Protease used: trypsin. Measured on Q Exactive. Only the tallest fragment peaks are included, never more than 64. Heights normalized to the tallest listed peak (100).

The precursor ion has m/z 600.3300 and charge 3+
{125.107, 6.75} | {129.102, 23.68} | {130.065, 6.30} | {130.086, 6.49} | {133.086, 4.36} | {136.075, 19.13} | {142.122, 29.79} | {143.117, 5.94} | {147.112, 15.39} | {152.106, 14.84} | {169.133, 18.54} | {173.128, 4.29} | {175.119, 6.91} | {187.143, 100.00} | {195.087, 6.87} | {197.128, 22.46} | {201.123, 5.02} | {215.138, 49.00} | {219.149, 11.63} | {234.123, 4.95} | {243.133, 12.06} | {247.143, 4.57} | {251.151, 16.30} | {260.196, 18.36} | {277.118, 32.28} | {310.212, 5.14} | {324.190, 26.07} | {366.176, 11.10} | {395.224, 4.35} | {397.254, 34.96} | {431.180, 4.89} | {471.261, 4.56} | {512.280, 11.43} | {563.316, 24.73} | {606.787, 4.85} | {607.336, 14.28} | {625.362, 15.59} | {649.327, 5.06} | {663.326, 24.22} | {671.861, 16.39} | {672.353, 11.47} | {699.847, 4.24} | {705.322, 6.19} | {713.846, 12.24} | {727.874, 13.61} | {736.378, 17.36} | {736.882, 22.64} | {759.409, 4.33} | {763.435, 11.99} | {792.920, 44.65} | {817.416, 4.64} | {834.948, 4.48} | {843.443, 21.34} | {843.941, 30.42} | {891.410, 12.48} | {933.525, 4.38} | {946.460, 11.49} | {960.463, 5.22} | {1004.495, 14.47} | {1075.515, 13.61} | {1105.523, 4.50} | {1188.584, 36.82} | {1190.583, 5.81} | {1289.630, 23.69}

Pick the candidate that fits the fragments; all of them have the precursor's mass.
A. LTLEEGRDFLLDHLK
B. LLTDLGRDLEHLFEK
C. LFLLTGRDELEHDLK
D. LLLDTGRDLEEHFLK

Best fit: A

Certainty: firm
Annotated peaks: 187.143 -> a2; 215.138 -> b2; 792.920 -> y13 2+; 397.254 -> y3; 843.941 -> y14 2+ 13C; 129.102 -> y1-H2O; 736.882 -> y12 2+ 13C; 197.128 -> b2-H2O; 843.443 -> y14 2+; 260.196 -> y2; 736.378 -> y12 2+; 671.861 -> y11 2+; 251.151 -> int(HL); 625.362 -> y5; 147.112 -> y1; 607.336 -> y10 2+; 243.133 -> int(LE); 512.280 -> y4; 366.176 -> int(LDH); 130.086 -> y1-NH3; 310.212 -> b3-H2O